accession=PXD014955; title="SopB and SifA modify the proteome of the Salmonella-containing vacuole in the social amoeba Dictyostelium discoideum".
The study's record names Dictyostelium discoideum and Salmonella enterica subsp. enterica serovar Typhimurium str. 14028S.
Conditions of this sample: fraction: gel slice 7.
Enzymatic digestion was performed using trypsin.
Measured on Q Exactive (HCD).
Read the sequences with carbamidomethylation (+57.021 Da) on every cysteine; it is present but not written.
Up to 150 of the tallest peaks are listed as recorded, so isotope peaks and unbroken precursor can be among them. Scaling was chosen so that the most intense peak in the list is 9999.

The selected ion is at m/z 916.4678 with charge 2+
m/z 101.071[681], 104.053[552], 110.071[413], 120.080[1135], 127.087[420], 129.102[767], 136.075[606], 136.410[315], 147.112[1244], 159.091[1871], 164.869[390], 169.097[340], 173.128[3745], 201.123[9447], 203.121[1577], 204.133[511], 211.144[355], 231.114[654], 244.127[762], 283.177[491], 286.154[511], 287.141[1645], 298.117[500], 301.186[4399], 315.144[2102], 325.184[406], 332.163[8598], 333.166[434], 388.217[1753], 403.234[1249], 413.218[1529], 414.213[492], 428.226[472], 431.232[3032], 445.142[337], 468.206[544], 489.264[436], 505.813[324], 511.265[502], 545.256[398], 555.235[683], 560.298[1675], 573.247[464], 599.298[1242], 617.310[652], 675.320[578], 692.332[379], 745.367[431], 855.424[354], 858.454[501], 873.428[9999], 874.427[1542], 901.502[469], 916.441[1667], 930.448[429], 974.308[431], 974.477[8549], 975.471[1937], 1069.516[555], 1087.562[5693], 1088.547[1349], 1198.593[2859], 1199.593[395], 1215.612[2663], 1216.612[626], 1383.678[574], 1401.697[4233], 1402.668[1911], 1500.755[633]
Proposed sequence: TVMVWQLTPTDATSPGK (0.99)
Formula: C81H130N20O26S
Calculated mass: 1830.9186 Da
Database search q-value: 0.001
Protein: Small ribosomal subunit protein RACK1 (gpbB, P46800)
Residues: 45-61
Precursor neutral mass: 1830.921 Da
Residues the ladder does not order: T1-V2, P9-D11
Peak assignments: 147.112 y1 +K, 204.133 y2 +G, 301.186 y3 +P, 388.217 y4 +S, 489.264 y5 +T, 560.298 y6 +A, 873.428 y9 +PTD, 974.477 y10 +T, 1087.562 y11 +L, 1215.612 y12 +Q, 1401.697 y13 +W, 1500.755 y14 +V, 201.123 b2 +TV, 332.163 b3 +M, 431.232 b4 +V, 617.310 b5 +W, 745.367 b6 +Q, 858.454 b7 +L, 129.102 y1-H2O, 283.177 y3-H2O, 855.424 y9-H2O, 1198.593 y12-NH3, 1383.678 y13-H2O, 413.218 b4-H2O, 599.298 b5-H2O, 173.128 a2, 403.234 a4, 203.121 internal-VM-CO, 231.114 internal-VM, 286.154 internal-VW, 315.144 internal-WQ, 414.213 internal-VWQ, 428.226 internal-WQL, 573.247 internal-PTDATS, 101.071 imm(Q), 104.053 imm(M), 159.091 imm(W), 333.166 b3 13C, 874.427 y9 13C, 1199.593 y12-NH3 13C, 1216.612 y12 13C